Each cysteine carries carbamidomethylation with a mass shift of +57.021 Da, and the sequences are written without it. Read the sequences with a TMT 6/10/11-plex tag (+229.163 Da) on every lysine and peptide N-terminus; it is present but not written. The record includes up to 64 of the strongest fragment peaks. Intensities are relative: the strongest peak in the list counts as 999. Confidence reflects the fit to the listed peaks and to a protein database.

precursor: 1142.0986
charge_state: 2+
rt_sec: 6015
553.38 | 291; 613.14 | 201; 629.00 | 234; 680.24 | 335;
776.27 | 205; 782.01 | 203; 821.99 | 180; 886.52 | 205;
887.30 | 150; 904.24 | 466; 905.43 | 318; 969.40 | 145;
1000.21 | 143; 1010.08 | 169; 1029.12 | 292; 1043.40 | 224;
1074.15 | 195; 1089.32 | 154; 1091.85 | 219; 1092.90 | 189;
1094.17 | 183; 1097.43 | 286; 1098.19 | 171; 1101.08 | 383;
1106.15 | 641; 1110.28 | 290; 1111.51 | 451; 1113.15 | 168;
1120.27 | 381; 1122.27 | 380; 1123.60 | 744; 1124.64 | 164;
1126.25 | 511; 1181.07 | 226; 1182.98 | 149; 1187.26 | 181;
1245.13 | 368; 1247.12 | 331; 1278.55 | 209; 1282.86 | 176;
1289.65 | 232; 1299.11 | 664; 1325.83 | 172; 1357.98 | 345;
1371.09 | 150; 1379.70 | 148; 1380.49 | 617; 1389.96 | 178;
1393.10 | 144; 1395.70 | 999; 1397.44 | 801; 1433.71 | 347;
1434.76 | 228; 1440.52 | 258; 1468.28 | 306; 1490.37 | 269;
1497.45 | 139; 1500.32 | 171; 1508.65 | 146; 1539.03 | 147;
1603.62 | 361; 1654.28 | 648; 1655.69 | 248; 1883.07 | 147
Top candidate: TSYVTSVEENTVDVEILR (confidence 60%) / EVLYDSEGLSGEERGGK (confidence 5%) / another sequence or form (confidence 35%)
The evidence is split between these peptides.
Measured neutral mass: 2282.183 Da
Peak labels (top candidate): 1603.62 y14+ | 680.24 b4+ | 1440.52 b11+ | 1883.07 b15+ | 553.38 a3+

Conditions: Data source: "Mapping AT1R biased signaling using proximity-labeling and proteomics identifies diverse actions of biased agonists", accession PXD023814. The biological source of the sample is Homo sapiens. Conditions of this sample: material: cells (streptavidin-enriched proximity-labeled proteins); genotype: doxycycline-inducible AT1R-APEX overexpression; extract: biotin-streptavidin enrichment; method: TMT multiplexed labeling, Orbitrap. Cleavage enzyme: trypsin. Fragmentation = CID. Fragment masses are of low resolution, good to about 0.5 m/z.